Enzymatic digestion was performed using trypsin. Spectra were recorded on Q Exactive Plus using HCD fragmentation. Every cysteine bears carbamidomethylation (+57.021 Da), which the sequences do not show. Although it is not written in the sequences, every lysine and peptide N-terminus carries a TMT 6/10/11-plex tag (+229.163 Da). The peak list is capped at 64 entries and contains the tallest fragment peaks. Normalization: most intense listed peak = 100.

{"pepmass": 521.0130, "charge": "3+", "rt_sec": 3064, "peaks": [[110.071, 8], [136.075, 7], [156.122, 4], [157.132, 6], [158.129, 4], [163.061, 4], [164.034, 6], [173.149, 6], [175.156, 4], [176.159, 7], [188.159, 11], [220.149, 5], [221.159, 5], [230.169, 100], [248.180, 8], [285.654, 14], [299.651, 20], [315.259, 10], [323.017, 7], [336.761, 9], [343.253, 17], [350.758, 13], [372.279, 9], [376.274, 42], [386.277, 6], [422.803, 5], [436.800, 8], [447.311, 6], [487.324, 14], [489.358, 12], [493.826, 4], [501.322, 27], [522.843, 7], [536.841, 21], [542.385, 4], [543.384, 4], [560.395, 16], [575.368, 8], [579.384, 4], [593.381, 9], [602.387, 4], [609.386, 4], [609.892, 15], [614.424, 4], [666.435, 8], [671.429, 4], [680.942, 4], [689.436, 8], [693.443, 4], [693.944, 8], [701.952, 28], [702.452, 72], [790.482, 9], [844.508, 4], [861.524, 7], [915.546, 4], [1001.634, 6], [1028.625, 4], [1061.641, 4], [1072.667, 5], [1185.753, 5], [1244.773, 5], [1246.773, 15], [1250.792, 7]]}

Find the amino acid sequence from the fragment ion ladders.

Since the precursor at m/z 521.0130 has charge 3+, its neutral mass is 1560.017 Da.

Series: y; read from: C-terminus; start: water plus a proton (19.018):
y1 376.274: +357.256 = K(+229.16)
y2 489.358: +113.084 = L/I
y3 560.395: +71.037 = A
y4 689.436: +129.041 = E
y5 790.482: +101.046 = T
y6 861.524: +71.042 = A
From the last y ion to the intact peptide (MH+): 699.50 = a gap that may be K(+229.16) + L/I, after taking off the terminal +229.16 (this step gives no order)

Take a proton (1.007) as the start and read the b series from the N-terminus:
b1 343.253: +342.246 = L/I with the terminal +229.16
b(n) 1001.634: +658.381 = residues not identified by this step
b(n) 1072.667: +71.033 = A
b(n) 1185.753: +113.086 = L/I
Subtract the last b ion from the whole peptide (MH+, less water): 357.26 = K(+229.16)

From b 343.253, y 861.524 and the neutral mass: 357.25 = K(+229.16)

It matches LKATEAIK, which is 1560.022 Da by calculation. Telling L from I takes more than these masses.

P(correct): 99%
Peak identities:
mz,ion
230.169,whole tag
376.274,y1
501.322,b5^2+
536.841,b6^2+
343.253,b1
560.395,y3
609.892,y7^2+
350.758,b2^2+
489.358,y2
315.259,a1
593.381,b7^2+
790.482,y5
689.436,y4
436.800,b4^2+
861.524,y6
1001.634,b5
386.277,b3^2+
1072.667,b6
1185.753,b7
671.429,y4-18
542.385,y3-18